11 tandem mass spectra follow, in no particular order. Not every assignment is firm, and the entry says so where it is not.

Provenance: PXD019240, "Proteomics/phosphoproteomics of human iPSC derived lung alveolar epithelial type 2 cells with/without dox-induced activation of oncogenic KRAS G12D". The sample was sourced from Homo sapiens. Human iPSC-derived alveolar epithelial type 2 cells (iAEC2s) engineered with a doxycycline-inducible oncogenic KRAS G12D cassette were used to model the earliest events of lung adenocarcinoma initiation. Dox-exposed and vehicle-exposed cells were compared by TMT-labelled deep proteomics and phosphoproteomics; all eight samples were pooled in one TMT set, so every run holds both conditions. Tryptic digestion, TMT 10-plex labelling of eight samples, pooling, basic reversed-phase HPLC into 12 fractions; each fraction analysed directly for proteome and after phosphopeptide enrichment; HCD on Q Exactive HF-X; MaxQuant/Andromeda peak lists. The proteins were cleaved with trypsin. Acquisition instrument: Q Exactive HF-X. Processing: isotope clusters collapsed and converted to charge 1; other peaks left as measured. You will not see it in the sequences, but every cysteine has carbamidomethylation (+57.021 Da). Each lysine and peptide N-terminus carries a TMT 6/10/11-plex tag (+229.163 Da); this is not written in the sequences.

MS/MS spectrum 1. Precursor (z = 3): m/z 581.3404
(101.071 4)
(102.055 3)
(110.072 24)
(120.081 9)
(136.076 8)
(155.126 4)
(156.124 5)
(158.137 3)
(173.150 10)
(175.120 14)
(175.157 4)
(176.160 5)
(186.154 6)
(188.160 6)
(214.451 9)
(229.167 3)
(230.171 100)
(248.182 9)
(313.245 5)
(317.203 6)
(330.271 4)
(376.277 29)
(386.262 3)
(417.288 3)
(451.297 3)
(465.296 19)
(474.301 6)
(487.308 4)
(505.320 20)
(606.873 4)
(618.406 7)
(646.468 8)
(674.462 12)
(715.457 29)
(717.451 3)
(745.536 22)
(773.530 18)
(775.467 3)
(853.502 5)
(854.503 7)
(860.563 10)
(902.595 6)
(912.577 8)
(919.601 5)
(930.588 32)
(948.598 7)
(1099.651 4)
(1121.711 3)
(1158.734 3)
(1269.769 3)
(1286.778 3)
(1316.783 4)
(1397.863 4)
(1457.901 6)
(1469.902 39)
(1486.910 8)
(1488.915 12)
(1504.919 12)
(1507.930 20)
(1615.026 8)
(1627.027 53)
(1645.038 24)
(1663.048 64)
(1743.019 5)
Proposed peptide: unassigned
Measured neutral mass: 1740.999 Da

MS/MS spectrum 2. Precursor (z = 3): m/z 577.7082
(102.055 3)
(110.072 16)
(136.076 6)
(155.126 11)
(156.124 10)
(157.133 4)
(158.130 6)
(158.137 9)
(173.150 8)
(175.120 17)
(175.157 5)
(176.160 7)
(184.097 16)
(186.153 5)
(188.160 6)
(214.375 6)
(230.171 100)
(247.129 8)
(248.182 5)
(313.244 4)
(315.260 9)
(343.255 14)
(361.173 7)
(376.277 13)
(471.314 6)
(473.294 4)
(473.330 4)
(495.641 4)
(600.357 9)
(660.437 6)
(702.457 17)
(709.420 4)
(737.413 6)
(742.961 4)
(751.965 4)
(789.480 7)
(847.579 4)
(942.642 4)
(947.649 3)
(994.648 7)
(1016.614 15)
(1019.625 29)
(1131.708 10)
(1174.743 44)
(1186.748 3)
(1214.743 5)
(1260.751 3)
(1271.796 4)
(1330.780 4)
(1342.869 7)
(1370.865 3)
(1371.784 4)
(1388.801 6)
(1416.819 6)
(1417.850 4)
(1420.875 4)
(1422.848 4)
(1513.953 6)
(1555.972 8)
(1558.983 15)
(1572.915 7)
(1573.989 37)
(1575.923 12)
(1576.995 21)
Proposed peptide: LKIEEQKR, probability 60%; or anything else, probability 40%
Measured neutral mass: 1730.103 Da
Assignments:
- y1, 175.120
- y3, 660.437
- y4, 789.480
- b1, 343.255
- b4, 942.642
- y7-H2O, 1370.865
- a1, 315.260
- Imm-E, 102.055
- whole tag, 230.171

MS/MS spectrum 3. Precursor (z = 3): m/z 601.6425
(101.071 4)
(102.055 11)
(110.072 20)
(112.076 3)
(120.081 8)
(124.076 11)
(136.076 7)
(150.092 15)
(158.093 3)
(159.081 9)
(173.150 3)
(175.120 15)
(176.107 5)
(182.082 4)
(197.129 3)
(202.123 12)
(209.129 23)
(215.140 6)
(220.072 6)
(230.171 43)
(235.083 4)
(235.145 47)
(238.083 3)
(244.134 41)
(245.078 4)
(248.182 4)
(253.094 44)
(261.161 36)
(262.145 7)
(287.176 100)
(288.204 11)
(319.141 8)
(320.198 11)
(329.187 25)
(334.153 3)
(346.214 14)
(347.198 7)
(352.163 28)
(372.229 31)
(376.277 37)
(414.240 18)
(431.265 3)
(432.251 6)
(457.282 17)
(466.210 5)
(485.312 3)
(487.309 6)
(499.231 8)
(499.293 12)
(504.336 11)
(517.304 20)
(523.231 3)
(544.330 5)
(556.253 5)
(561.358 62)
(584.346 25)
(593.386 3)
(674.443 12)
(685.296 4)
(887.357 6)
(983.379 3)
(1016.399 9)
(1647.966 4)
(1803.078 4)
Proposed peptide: unassigned
Measured neutral mass: 1801.906 Da

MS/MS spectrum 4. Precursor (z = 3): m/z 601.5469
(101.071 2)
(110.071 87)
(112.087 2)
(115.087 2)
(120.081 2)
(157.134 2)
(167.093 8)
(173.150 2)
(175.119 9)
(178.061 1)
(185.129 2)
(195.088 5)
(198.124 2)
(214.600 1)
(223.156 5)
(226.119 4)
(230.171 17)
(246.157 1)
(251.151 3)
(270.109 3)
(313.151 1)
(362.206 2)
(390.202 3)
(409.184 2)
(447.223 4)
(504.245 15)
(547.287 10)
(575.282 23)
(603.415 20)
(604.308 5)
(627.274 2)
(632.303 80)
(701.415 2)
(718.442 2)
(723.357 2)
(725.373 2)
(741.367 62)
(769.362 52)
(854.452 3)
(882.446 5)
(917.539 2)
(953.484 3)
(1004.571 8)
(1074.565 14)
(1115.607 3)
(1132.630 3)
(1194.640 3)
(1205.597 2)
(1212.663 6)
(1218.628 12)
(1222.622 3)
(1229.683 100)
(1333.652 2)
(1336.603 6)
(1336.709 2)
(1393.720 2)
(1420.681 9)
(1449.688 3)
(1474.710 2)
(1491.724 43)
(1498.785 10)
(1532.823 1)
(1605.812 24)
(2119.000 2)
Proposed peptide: no reliable match
Measured neutral mass: 1801.619 Da

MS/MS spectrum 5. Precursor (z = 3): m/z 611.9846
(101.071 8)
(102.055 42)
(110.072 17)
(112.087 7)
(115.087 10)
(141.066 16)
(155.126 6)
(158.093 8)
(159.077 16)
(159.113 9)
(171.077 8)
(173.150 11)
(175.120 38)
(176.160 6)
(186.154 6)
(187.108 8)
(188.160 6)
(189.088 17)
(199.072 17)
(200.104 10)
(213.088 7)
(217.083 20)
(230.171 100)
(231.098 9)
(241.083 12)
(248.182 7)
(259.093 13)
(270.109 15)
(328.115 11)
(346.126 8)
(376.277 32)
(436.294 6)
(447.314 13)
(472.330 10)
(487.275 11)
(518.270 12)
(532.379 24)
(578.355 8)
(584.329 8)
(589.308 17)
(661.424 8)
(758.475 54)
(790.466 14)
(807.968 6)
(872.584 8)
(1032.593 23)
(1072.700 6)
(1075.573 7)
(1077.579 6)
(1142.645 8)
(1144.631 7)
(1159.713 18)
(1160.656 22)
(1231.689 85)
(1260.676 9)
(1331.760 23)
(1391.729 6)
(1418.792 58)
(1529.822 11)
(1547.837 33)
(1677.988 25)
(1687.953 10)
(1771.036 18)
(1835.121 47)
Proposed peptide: no confident match
Measured neutral mass: 1832.932 Da

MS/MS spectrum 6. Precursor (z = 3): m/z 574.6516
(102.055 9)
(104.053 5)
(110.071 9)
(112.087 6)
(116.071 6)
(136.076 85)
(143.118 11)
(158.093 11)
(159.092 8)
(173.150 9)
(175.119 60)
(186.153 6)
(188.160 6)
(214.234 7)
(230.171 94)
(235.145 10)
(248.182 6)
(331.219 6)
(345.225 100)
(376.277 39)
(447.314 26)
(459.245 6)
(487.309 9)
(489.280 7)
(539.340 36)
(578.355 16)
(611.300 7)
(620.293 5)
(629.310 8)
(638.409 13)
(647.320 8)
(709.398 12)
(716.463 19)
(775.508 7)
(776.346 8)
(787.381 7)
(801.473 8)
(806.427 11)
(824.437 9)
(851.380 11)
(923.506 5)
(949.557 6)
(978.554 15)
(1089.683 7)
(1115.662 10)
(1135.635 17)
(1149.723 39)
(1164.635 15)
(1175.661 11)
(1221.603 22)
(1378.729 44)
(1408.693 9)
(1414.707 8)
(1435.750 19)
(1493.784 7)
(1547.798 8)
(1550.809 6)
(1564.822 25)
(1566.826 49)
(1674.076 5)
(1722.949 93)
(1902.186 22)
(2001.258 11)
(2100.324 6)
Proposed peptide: TCEKWVDGIR, probability 65%; or anything else, probability 35%
Measured neutral mass: 1720.933 Da
Assignments:
- y1, 175.119
- y3, 345.225
- b1, 331.219
- b3, 620.293
- b4++, 489.280
- y1-NH3, 158.093
- Imm-E, 102.055
- Imm-R-NH3, 112.087
- Imm-W, 159.092
- whole tag, 230.171

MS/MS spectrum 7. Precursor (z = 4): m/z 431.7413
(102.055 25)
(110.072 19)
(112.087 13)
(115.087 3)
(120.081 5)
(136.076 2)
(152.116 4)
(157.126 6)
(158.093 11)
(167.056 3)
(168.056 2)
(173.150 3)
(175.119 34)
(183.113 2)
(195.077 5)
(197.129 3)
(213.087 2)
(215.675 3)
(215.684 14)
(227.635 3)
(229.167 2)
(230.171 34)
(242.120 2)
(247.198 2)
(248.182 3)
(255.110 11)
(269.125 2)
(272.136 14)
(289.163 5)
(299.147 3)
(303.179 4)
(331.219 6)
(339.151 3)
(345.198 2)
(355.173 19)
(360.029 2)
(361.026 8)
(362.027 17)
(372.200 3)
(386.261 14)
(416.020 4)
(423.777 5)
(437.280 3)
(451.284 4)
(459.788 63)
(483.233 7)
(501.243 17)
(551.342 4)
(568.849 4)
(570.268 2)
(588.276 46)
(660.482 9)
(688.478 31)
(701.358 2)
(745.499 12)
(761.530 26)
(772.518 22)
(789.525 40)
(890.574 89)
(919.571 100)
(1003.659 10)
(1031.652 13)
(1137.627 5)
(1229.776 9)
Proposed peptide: no confident match
Measured neutral mass: 1722.936 Da

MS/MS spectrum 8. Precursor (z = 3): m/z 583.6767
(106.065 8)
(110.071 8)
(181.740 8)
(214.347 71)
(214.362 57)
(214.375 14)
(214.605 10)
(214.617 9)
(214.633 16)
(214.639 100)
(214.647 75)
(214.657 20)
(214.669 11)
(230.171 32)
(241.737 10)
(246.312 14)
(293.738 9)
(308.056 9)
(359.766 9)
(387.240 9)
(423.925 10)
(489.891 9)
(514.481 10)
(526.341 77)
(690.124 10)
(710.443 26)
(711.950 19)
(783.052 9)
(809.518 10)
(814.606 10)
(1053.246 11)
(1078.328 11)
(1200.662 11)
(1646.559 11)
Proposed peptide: not identified
Measured neutral mass: 1748.008 Da

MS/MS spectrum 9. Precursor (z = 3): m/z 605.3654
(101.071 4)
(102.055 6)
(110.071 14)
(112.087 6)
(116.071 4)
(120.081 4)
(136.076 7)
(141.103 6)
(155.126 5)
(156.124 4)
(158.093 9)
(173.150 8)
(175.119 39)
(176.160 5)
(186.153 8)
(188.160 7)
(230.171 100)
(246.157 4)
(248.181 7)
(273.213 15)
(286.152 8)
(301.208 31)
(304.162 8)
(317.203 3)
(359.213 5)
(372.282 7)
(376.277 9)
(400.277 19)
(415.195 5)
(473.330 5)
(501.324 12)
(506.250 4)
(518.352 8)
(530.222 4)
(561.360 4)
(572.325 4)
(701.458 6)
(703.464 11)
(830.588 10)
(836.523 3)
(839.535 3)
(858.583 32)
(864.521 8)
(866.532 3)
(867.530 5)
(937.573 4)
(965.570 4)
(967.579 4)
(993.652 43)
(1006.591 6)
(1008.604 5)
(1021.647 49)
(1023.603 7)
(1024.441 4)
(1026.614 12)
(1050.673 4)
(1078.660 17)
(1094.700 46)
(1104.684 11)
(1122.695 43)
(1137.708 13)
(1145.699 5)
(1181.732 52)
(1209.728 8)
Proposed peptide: none found
Measured neutral mass: 1813.074 Da

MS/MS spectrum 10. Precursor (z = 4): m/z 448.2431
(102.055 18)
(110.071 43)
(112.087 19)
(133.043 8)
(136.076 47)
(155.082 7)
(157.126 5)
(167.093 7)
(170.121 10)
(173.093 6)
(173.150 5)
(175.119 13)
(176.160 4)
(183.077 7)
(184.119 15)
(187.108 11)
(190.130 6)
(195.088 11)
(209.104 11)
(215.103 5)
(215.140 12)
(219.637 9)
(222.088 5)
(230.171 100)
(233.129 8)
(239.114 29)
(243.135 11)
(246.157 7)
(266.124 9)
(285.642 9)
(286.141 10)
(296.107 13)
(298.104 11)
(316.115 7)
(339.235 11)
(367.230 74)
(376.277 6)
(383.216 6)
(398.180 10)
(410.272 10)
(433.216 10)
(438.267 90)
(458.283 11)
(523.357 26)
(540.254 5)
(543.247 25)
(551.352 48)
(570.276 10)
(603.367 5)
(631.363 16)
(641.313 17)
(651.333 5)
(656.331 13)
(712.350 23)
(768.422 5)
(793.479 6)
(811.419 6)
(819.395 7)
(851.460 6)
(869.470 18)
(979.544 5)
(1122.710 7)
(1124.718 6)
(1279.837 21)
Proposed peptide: unknown
Measured neutral mass: 1788.943 Da

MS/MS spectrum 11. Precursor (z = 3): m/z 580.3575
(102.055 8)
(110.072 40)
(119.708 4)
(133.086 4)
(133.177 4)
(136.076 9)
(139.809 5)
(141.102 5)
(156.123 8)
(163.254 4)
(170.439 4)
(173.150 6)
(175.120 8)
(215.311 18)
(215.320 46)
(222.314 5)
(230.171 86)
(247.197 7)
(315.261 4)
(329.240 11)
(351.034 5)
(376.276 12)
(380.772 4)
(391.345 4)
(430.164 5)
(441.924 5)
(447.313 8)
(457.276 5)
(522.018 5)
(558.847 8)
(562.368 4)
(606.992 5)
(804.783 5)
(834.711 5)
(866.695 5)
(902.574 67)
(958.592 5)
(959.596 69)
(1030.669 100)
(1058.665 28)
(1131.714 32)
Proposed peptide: unassigned
Measured neutral mass: 1738.051 Da